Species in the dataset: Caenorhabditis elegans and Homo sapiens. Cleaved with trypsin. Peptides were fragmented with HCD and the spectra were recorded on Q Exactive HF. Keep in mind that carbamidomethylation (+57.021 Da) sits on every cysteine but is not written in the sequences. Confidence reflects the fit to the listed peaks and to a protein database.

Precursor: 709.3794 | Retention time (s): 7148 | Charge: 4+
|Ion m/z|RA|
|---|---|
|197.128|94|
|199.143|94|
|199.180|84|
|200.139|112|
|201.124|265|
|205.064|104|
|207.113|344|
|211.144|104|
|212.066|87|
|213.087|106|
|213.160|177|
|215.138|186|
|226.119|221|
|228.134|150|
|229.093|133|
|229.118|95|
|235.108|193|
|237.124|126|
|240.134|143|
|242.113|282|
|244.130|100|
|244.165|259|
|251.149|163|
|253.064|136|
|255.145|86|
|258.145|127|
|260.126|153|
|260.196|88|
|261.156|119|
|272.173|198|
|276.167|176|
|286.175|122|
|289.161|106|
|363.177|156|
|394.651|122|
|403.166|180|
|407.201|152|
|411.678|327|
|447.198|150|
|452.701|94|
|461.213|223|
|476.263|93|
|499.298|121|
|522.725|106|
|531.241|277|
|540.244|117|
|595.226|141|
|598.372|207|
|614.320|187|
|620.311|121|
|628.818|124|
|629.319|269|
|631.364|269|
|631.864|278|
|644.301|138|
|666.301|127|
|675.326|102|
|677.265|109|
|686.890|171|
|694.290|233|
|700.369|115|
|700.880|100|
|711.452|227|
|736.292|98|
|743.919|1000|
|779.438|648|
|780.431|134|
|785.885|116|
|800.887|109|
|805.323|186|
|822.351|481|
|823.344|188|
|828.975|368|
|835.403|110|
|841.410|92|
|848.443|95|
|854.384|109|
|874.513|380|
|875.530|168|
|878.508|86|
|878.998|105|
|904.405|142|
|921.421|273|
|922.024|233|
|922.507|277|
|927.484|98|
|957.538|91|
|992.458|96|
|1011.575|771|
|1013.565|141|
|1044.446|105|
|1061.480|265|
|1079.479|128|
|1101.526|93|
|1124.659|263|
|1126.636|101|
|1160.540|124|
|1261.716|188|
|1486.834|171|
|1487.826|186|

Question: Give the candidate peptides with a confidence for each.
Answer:
1. NNNDHVQVASVVAPQHLHYLVNLPR [99%]

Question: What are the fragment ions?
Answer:
  743.919 y12++
  1011.575 y8
  779.438 y13++
  822.351 b7
  874.513 y7
  828.975 y14++
  411.678 b7++
  631.864 y10++ isotope
  531.241 b10-H2O++
  921.421 b8
  631.364 y10++
  1061.480 b10-H2O
  1124.659 y9
  694.290 b6
  922.024 y16++
  711.452 y6
  461.213 b8++
  226.119 internal PQ
  598.372 y5
  272.173 y2
  1261.716 y10
  1487.826 y12 isotope
  805.323 b7-NH3
  403.166 b7-NH3++
  213.160 internal LV
  1486.834 y12
  251.149 internal HL
  363.177 internal PQH
  228.134 internal VQ
  240.134 internal VAS-H2O
  904.405 b8-NH3
  595.226 b5
  229.093 b2
  1079.479 b10
  258.145 internal VAS
  666.301 a6
  1160.540 b11-H2O
  286.175 internal SVV
  499.298 y4
  540.244 b10++
  200.139 internal VQ-CO
  677.265 b6-NH3
  211.144 internal LP
  992.458 b9
  199.143 internal VV
  452.701 b8-NH3++
  476.263 internal PQHL
  957.538 y17++
  212.066 b2-NH3
  255.145 y2-NH3
  878.508 y15++

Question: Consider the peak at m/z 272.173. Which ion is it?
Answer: The identity of the m/z 272.173 peak is y2: the last 2 residues (PR), charge 1+.

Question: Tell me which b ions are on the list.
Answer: b2, b5, b6, b7, b8, b9 and b10.

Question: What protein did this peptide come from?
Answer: Nicotinic receptor-associated protein 4 (nra-4, H2KYE0, Caenorhabditis elegans), residues 999 to 1023.

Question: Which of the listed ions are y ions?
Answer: y2, y4, y5, y6, y7, y8, y9, y10, y12, y13, y14, y15, y16 and y17.